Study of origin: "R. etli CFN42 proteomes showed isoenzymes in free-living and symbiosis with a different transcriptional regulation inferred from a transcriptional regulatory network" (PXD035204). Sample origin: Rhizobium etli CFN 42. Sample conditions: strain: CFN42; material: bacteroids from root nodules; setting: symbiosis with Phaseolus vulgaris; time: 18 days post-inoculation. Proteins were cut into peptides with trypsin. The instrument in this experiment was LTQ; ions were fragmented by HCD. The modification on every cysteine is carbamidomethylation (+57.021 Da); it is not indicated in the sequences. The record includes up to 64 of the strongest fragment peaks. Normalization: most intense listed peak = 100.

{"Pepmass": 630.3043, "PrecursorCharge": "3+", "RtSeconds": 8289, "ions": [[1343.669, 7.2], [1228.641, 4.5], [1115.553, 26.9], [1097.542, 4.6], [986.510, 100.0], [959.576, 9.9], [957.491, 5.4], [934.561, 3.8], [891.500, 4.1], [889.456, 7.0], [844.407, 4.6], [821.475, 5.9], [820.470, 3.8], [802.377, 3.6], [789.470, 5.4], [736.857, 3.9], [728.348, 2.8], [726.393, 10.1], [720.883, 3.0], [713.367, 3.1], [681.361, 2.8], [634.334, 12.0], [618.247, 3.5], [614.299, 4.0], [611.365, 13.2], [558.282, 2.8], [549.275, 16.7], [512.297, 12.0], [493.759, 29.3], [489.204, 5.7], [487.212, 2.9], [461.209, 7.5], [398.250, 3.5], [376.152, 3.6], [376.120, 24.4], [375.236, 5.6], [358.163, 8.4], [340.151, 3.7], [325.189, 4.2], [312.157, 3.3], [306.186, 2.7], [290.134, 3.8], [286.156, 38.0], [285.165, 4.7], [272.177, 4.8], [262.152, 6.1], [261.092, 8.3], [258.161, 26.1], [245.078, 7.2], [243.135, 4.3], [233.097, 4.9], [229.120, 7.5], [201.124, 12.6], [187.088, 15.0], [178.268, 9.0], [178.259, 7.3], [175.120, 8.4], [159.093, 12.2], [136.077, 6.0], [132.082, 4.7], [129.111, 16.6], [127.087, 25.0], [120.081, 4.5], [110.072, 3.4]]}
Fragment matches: y1 (175.120) | y2 (262.152) | y3 (375.236) | y4 (512.297) | y5 (611.365) | y5(2+) (306.186) | y6 (726.393) | y7 (889.456) | y8 (986.510) | y8(2+) (493.759) | y9 (1115.553) | y9(2+) (558.282) | y10 (1228.641) | y11 (1343.669) | y12(2+) (736.857) | y13(2+) (802.377) | b2 (286.156) | y9-H2O (1097.542) | y9-H2O(2+) (549.275) | y12-NH3(2+) (728.348) | a2 (258.161) | internal LS (201.124) | internal DI (229.120) | internal ME-CO (233.097) | internal IE (243.135) | internal ED (245.078) | internal ME (261.092) | internal EDI-H2O (340.151) | internal EDI (358.163) | internal MED (376.120) | internal PYD (376.152) | internal MEDI (489.204) | Imm-H (110.072) | Imm-Y (136.077) | Imm-W (159.093)
Proposed peptide: VWMEDIEPYDVHLSR
Match probability: 99%
Modified residues: none; Chemical formula: C85H125N21O26S; Calculated monoisotopic mass: 1887.8825 Da; Intensity explained: 70%; Bond coverage: 13 of 14; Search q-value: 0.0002; Residues whose order the peaks leave open: V1-W2